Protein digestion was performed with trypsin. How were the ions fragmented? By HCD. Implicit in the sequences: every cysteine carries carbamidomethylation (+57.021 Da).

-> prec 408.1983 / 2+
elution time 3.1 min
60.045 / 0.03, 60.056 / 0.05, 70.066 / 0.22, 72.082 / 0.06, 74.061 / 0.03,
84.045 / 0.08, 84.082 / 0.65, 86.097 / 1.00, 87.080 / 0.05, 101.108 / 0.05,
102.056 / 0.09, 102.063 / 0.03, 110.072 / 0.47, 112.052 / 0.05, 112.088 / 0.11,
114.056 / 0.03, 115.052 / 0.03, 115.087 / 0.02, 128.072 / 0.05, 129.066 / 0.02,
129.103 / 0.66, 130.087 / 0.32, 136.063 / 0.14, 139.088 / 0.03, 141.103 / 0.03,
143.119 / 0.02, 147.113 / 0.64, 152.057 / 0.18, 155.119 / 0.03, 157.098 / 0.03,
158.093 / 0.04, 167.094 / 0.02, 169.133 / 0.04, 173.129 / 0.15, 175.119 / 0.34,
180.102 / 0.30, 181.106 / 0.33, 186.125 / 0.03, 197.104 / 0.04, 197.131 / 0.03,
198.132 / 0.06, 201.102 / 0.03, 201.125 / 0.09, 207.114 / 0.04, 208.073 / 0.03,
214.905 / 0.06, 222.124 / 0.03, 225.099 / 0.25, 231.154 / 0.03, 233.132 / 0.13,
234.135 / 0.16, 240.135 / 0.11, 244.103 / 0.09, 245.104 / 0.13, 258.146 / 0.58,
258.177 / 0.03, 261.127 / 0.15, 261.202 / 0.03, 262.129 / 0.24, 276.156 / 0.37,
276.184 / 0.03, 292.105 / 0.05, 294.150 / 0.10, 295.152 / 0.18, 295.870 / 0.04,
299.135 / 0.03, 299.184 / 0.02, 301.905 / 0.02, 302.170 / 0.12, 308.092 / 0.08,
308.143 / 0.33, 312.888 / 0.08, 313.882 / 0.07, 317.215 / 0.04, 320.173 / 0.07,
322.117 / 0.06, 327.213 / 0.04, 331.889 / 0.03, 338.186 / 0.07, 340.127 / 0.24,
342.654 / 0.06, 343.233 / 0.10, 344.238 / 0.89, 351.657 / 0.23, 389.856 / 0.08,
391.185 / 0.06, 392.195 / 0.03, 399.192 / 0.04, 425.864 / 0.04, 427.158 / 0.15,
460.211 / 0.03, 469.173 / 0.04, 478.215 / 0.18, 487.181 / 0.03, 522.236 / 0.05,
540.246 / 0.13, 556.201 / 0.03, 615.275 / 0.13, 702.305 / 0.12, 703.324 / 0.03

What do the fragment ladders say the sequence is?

The uncharged mass of the precursor at m/z 408.1983 (2+) is 814.382 Da.

Reading from the C-terminal end, the y series starts at water plus a proton (19.018):
y1 147.113: +128.095 = K
y2 276.156: +129.043 = E
y3 391.185: +115.029 = D
y4 478.215: +87.030 = S
y5 615.275: +137.060 = H
y6 702.305: +87.030 = S
Interval from the last y ion to the full peptide (MH+): 113.08 = L/I

Beginning at a proton (1.007), read the b ions from the N-terminus:
b2 201.125: +200.118 = a gap that fits L/I + S, or T + V (order open)
b3 338.186: +137.061 = H
b5 540.246: +202.060 = a gap that fits A + M, or D + S (order open)
Last b ion to whole peptide (MH+, less water): 257.13 = a gap that fits A + W, or E + K, or R + T (order open)

The match is the peptide LSHSDEK. Its calculated mass is 814.382 Da. Note that the steps do not separate L from I.

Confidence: 99%
Matched peaks: 86.097 (immonium L/I) | 129.103 (y1-H2O) | 84.082 (immonium K-NH3) | 147.113 (y1) | 258.146 (y2-H2O) | 110.072 (immonium H) | 276.156 (y2) | 308.143 (y5++) | 130.087 (y1-NH3) | 340.127 (internal-HSD) | 351.657 (y6++) | 478.215 (y4) | 173.129 (a2) | 427.158 (internal-SHSD) | 540.246 (b5) | 615.275 (y5) | 702.305 (y6) | 102.056 (immonium E) | 201.125 (b2) | 84.045 (immonium E-H2O) | 338.186 (b3) | 320.173 (b3-H2O) | 342.654 (y6-H2O++) | 322.117 (internal-HSD-H2O) | 391.185 (y3) | 101.108 (immonium K) | 522.236 (b5-H2O) | 469.173 (internal-HSDE) | 399.192 (p-H2O++) | 460.211 (y4-H2O) | 299.135 (y5-H2O++) | 60.045 (immonium S)